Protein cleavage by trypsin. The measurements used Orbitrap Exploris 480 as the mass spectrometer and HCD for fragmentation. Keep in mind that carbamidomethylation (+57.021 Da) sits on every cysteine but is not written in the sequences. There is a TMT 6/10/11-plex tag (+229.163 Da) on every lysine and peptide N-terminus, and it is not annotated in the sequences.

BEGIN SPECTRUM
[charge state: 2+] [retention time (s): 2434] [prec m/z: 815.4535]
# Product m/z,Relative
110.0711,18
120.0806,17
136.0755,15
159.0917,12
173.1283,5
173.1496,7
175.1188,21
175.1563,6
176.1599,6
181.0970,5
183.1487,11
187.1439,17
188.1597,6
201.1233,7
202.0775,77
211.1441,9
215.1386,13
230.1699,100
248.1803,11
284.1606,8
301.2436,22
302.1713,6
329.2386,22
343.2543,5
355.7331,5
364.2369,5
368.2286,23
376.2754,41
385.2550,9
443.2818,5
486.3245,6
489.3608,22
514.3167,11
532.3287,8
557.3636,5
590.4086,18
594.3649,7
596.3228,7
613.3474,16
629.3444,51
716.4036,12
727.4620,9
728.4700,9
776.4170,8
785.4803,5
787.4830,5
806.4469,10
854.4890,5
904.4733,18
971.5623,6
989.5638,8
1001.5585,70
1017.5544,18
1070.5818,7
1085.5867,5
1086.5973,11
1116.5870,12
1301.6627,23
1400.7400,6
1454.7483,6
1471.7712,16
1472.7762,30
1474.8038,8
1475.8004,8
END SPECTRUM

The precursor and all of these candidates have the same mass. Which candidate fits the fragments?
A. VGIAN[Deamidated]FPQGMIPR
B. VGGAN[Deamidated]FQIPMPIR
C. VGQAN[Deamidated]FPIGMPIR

Option B. In terms of matched b and y ions, the counts are 4 for A, 14 for B and 6 for C.

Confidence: near certain, 99%
Fragment ions:
y1: 175.12
y3: 385.26
y5: 613.35
y7: 854.49
y8: 1001.56
y9: 1116.59
y12: 1301.66
b1: 329.24
b3: 443.28
b4: 514.32
b5: 629.34
b6: 776.42
b7: 904.47
b8: 1017.55
y3-17: 368.23
y5-17: 596.32
a1: 301.24
a4: 486.32
a8: 989.56
parent-18^2+: 806.45
imm. F: 120.08
cleaved tag: 230.17